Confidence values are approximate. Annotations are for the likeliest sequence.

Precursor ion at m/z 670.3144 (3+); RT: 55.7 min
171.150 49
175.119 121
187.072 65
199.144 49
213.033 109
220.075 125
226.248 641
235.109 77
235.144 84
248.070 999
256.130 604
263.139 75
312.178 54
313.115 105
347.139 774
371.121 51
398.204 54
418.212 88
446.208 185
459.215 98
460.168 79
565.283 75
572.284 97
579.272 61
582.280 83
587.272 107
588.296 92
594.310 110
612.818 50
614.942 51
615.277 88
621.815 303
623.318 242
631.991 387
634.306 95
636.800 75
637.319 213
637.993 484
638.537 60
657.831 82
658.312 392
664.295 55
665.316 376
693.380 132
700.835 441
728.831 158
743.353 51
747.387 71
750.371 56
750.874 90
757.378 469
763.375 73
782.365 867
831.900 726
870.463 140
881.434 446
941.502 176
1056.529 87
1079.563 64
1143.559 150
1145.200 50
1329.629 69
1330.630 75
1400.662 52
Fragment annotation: 175.12: y1 +R, 312.18: y2 +H, 459.22: y3 +M[+15.9949], 587.27: y4 +Q, 658.31: y5 +A, 757.38: y6 +V, 870.46: y7 +I, 941.50: y8 +A, 1056.53: y9 +D, 1143.56: y10 +S, 572.28: y10^2, 636.80: y11^2 +E, 1329.63: y12 +G, 665.32: y12^2, 1400.66: y13 +A, 700.84: y13^2, 782.37: y14^2 +Y, 831.90: y15^2 +V, 881.43: y16^2 +V, 248.07: b2 +SC[+57.0215], 347.14: b3 +V, 446.21: b4 +V, 594.31: y5-CH4SO, 693.38: y6-CH4SO, 1079.56: y10-CH4SO, 750.37: y14-CH4SO^2, 220.08: a2, 418.21: a4, 171.15: internal-VV-CO, 187.07: internal-GE, 199.14: internal-VV, 235.11: internal-YA, 235.14: internal-VY-CO, 263.14: internal-VY, 750.87: y14-CH4SO^2+i, 1330.63: y12+i
Sequence: SC[+57.0215]VVYAGESDAIVAQM[+15.9949]HR - confident
Elemental formula: C83H133N25O29S2
Intensity explained: 64%
Backbone bonds with an ion: 16 of 17

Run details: The biological material was derived from Arabidopsis thaliana. Sample conditions: strain: Col-0; genotype: wild type; material: shoot; treatment: abscisic acid (ABA); dose: 50 µM; time: 90 min; extract: phosphopeptide enrichment (HAMMOC). Peptides were produced with trypsin as the protease. MS2 spectra: HCD, acquired on Q Exactive.